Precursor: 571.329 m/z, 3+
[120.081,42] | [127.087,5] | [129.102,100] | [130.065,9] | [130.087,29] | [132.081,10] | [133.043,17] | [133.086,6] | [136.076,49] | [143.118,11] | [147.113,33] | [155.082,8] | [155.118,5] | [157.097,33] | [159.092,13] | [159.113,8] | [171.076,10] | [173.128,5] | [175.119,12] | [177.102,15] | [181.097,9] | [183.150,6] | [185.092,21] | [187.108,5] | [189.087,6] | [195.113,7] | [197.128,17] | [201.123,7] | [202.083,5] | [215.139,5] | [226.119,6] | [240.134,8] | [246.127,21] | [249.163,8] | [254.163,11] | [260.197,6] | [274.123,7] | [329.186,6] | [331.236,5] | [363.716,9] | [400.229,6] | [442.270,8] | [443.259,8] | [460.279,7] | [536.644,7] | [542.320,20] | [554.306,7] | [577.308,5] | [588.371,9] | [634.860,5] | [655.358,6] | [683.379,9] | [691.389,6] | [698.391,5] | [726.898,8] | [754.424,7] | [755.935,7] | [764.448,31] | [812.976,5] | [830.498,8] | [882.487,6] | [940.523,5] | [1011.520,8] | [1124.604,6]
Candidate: SPSIRNVQELKEAIK
Estimated confidence: 99%
Elemental formula: C74H130N22O24; Calculated monoisotopic mass: 1710.9628 Da; Explained intensity: 48%; Cleavages seen: 11 of 14; From protein: Collagen alpha-1(VI) chain (COL6A1, P12109); Species: Homo sapiens; Order not shown by the fragments: S3-N6
Annotation: 129.102 y1-H2O | 130.087 y1-NH3 | 147.113 y1 | 157.097 a2 | 185.092 b2 | 260.197 y2 | 329.186 int. KEA | 331.236 y3 | 442.270 y4-H2O | 443.259 y4-NH3 | 460.279 y4 | 542.320 y14 3+ | 588.371 y5 | 655.358 b6 | 691.389 b12 2+ | 726.898 b13 2+ | 754.424 b7 | 755.935 y13-NH3 2+ | 764.448 y13 2+ | 812.976 y14 2+ | 830.498 y7 | 882.487 b8 | 1011.520 b9 | 1124.604 b10

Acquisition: Source organism: Homo sapiens. Sample conditions: strain: primary adipose-derived stem cells; medium: StemPro E8 serum- and albumin-free medium; time: 24 h preconditioning; method: nanoUPLC C18 reversed phase, Q Exactive Plus, positive mode, label-free. Proteolysis: trypsin. Precursors were fragmented using HCD.